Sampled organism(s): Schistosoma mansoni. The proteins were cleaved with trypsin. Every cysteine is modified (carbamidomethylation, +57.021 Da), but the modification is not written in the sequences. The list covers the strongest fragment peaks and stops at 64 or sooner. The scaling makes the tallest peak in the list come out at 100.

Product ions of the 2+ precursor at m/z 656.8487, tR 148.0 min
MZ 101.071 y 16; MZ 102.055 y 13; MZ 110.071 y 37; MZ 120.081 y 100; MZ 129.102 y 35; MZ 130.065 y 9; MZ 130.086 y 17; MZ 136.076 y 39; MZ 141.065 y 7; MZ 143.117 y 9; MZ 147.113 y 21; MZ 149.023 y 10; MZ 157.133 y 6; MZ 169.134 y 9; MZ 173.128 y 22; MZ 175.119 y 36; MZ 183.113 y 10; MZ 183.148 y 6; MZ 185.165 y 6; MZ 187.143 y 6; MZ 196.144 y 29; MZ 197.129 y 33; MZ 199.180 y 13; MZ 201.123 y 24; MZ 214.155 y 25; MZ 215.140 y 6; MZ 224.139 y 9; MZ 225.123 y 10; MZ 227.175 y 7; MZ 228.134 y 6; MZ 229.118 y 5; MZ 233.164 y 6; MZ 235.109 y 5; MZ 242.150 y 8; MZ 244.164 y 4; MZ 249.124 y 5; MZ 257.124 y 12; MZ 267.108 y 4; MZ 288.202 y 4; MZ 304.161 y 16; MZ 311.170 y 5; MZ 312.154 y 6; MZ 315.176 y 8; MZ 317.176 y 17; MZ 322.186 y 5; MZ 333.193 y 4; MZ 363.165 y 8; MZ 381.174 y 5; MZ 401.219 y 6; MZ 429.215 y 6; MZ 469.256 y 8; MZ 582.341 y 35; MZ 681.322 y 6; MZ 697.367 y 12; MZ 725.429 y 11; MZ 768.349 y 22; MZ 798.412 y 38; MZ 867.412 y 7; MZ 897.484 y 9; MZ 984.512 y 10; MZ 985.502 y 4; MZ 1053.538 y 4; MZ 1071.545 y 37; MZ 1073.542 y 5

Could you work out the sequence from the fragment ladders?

Precursor (2+) at m/z 656.8487: neutral mass 1311.683 Da.

y ions, from the C-terminus, starting at water plus a proton (19.018):
y1 175.119: +156.101 = R
y2 322.186: +147.067 = F
y3 469.256: +147.070 = F
y4 582.341: +113.085 = L/I
y5 697.367: +115.026 = D
y6 798.412: +101.045 = T
y7 897.484: +99.072 = V
y8 984.512: +87.028 = S
y9 1071.545: +87.033 = S
Last y -> MH+ (whole peptide): 241.15 = possibly L/I + Q

These steps get as far as (241.15 Da)SSVTDLFFR, leaving the gaps open. Leu and Ile weigh the same, so both are written L.

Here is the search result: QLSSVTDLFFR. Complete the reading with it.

241.15 = QL (calculated 241.143)
Whole peptide: calculated 1311.682 Da, measured 1311.683.

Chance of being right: 0.99
Fragment annotation: a1 101.071 | immonium F 120.081 | int LS-CO 173.128 | y1 175.119 | int LS-H2O 183.113 | int LS 201.123 | a2 214.155 | b2-H2O 224.139 | b2-NH3 225.123 | int DL 229.118 | b2 242.150 | b3-H2O 311.170 | b3-NH3 312.154 | y2 322.186 | y3 469.256 | y4 582.341 | y5 697.367 | y6 798.412 | y7 897.484 | y8 984.512 | y9-H2O 1053.538 | y9 1071.545